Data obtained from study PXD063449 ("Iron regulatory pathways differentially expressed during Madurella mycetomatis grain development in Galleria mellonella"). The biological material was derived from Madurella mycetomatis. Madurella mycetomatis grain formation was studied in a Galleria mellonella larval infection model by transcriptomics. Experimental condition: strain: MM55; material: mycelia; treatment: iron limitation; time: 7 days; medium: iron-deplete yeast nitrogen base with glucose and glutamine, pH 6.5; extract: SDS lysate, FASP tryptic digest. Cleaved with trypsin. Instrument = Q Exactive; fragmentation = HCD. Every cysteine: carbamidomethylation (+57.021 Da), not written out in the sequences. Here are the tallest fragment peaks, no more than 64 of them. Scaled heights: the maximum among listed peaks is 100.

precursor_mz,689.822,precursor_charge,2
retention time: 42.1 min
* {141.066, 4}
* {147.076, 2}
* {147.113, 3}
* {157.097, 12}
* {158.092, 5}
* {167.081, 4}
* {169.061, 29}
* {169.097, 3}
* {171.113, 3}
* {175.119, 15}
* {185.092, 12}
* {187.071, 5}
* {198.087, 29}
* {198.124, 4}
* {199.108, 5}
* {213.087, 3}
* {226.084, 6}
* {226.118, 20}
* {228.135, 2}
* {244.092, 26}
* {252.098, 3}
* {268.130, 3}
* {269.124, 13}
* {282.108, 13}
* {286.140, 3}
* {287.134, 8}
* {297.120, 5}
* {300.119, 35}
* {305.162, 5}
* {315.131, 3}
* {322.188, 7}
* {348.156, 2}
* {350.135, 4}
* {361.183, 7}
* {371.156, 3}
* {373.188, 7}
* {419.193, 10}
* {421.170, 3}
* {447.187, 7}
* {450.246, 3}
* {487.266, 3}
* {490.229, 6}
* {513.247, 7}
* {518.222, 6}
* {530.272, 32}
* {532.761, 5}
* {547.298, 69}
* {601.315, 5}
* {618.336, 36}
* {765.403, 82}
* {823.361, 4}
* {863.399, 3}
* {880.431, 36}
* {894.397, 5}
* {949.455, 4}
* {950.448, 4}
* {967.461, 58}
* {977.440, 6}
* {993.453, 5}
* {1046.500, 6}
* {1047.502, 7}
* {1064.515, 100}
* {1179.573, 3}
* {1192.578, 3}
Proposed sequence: EGGAPSDFAPQFR
Est. probability: 99%
Not ruled out: none found
Modified residues: none
Molecular formula: C61H87N17O20
Share of listed intensity explained: 84%
Backbone bonds with an ion: 11 of 12
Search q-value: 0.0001
Source protein: Plectin/eS10 N-terminal domain-containing protein (MMYC01_205411, A0A175W290)
Location: 137-149
Measured neutral mass: 1377.629 Da
Ion assignments:
* {141.066, 4} (?)
* {147.076, 2} (?)
* {147.113, 3} (?)
* {157.097, 12} (internal PS-CO)
* {158.092, 5} (y1-NH3)
* {167.081, 4} (internal PS-H2O)
* {169.061, 29} (b2-H2O)
* {169.097, 3} (internal AP)
* {171.113, 3} (?)
* {175.119, 15} (y1)
* {185.092, 12} (internal PS)
* {187.071, 5} (b2)
* {198.087, 29} (?)
* {198.124, 4} (internal PQ-CO)
* {199.108, 5} (?)
* {213.087, 3} (?)
* {226.084, 6} (b3-H2O)
* {226.118, 20} (internal PQ)
* {228.135, 2} (?)
* {244.092, 26} (b3)
* {252.098, 3} (?)
* {268.130, 3} (?)
* {269.124, 13} (?)
* {282.108, 13} (internal PSD-H2O)
* {286.140, 3} (?)
* {287.134, 8} (a4)
* {297.120, 5} (b4-H2O)
* {300.119, 35} (internal PSD)
* {305.162, 5} (y2-NH3)
* {315.131, 3} (b4)
* {322.188, 7} (y2)
* {348.156, 2} (?)
* {350.135, 4} (internal SDF)
* {361.183, 7} (?)
* {371.156, 3} (internal APSD)
* {373.188, 7} (internal PQF)
* {419.193, 10} (?)
* {421.170, 3} (internal SDFA)
* {447.187, 7} (internal PSDF)
* {450.246, 3} (y3)
* {487.266, 3} (?)
* {490.229, 6} (?)
* {513.247, 7} (?)
* {518.222, 6} (internal PSDFA)
* {530.272, 32} (y4-NH3)
* {532.761, 5} (y9 2+)
* {547.298, 69} (y4)
* {601.315, 5} (y5-NH3)
* {618.336, 36} (y5)
* {765.403, 82} (y6)
* {823.361, 4} (?)
* {863.399, 3} (y7-NH3)
* {880.431, 36} (y7)
* {894.397, 5} (?)
* {949.455, 4} (y8-H2O)
* {950.448, 4} (?)
* {967.461, 58} (y8)
* {977.440, 6} (?)
* {993.453, 5} (?)
* {1046.500, 6} (y9-H2O)
* {1047.502, 7} (y9-H2O iso1)
* {1064.515, 100} (y9)
* {1179.573, 3} (?)
* {1192.578, 3} (y11)